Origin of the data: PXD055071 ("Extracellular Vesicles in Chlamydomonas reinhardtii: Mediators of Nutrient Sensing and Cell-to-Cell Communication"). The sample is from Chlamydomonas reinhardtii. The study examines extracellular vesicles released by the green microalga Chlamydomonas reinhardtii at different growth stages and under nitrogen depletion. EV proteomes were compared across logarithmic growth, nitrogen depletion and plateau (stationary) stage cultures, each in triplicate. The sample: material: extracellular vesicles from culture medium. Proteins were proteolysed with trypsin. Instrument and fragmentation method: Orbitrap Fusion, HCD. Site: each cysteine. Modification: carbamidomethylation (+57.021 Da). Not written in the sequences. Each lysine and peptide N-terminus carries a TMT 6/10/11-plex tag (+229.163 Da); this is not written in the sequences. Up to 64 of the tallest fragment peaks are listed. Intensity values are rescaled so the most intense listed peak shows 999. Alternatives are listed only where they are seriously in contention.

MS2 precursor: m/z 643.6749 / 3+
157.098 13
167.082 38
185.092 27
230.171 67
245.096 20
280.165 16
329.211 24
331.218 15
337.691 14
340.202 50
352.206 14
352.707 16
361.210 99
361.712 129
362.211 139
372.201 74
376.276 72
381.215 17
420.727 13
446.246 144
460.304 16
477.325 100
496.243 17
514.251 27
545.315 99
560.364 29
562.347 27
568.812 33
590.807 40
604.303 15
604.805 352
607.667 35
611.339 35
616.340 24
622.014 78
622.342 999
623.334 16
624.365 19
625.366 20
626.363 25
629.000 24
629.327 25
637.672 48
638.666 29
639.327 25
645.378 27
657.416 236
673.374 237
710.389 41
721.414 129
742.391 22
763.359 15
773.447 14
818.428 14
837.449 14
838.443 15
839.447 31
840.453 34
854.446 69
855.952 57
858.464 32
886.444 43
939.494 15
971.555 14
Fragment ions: y(1) +K 376.276, y(2) +T 477.325, y(3) +M(+15.99) 624.365, y(4) +P 721.414, y(4)++ 361.210, y(11)++ 742.391, b(1) +T 331.218, b(2) +D 446.246, b(3) +V 545.315, b(4) +Q 673.374, y(3)-CH4SO 560.364, y(4)-CH4SO 657.416, y(4)-CH4SO++ 329.211, y(4)-H2O++ 352.206, y(11)-CH4SO++ 710.389, b(6)-H2O 839.447, a(4) 645.378, precursor-CH4SO+++ 622.342, precursor-H2O+++ 637.672, cleaved tag 230.171
Top candidate: TDVQPSLTDPM(+15.99)TK, carrying a sodium ion in place of a proton (+21.982 Da) at an undetermined site, very likely, 90%
Species: Chlamydomonas reinhardtii